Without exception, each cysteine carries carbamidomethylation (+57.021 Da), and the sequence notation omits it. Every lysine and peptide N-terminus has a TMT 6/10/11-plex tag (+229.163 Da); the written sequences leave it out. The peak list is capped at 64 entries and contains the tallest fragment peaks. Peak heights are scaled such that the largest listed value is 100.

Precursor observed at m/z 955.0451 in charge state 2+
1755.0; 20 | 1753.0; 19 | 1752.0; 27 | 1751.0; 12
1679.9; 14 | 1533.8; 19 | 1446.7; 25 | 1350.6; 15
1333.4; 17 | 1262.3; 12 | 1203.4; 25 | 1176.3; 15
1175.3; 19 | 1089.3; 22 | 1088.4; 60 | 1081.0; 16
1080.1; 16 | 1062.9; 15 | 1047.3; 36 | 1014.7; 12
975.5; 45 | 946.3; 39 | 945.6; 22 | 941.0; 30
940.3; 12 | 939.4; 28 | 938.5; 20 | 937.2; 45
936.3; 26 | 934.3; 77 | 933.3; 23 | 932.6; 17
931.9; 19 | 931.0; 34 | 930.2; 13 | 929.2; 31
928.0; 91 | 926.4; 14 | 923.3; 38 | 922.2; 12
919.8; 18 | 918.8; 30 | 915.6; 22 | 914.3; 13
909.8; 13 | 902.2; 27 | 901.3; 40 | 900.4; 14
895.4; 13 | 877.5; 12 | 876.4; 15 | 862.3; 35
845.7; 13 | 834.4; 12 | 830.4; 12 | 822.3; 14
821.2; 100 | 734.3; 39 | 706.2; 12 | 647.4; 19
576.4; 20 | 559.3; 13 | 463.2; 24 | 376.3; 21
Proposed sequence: SQNFDILQSAISK [confident]
Modifications: only the fixed ones | Formula: C79[13C]8H143N19[15N]2O26 | Explained intensity: 42% | From protein: Testis-expressed protein 10 (TEX10, Q9NXF1) | Protein's organism: Homo sapiens | Measured neutral mass: 1908.076 Da | Order not fixed by the main ion series: S1-N3
Annotated peaks:
376.3,y1
463.2,y2
559.3,b3
576.4,y3
647.4,y4
706.2,b4
734.3,y5
821.2,b5
822.3,b5 iso1
862.3,y6
934.3,b6
946.3,precursor-H2O²⁺
975.5,y7
1047.3,b7
1088.4,y8
1089.3,y8 iso1
1203.4,y9
1333.4,b10
1350.6,y10
1446.7,b11 or y11-H2O
1533.8,b12

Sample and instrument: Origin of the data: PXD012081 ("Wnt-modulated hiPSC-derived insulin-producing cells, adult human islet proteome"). The biological source of the sample is Homo sapiens. Conditions of this sample: run type: fraction series; material: hiPSC-derived pancreatic endocrine cells and adult pancreatic islets (mixed in TMT pool); extract: basic pH reversed-phase peptide fraction. Enzyme used for proteolysis: trypsin. These are CID spectra acquired on Orbitrap Fusion. Low-resolution MS/MS; allow 0.5 m/z on fragment masses.